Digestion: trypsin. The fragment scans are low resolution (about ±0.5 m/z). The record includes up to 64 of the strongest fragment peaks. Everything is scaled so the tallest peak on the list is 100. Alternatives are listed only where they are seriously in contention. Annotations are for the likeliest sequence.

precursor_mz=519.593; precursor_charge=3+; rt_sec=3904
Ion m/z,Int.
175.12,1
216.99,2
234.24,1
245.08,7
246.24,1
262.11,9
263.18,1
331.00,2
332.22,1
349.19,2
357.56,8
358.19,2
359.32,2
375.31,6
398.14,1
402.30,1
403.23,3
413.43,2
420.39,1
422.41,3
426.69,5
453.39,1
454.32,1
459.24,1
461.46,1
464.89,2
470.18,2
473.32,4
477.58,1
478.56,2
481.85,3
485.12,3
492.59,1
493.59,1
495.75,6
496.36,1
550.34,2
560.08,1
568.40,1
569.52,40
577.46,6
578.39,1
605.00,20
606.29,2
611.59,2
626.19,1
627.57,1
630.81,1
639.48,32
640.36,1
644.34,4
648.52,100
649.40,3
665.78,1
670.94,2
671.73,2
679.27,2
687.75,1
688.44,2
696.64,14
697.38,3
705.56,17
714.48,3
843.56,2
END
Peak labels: 245.08 b2-NH3; 262.11 b2; 403.23 b4-NH3; 481.85 b8-H2O 2+; 495.75 y8 2+; 550.34 b5-NH3; 569.52 y9 2+; 577.46 y5; 578.39 y5 iso1; 605.00 y10 2+; 639.48 y11-H2O 2+; 648.52 y11 2+; 696.64 y12-H2O 2+; 705.56 y12 2+
Peptide call: FNSAFFEHAFLAR
Assignment confidence: confident, 99%
Mods: none; Intensity explained: 73%; Bond coverage: 6 of 12; Stretches of unproven order: F6-H8, A9-R13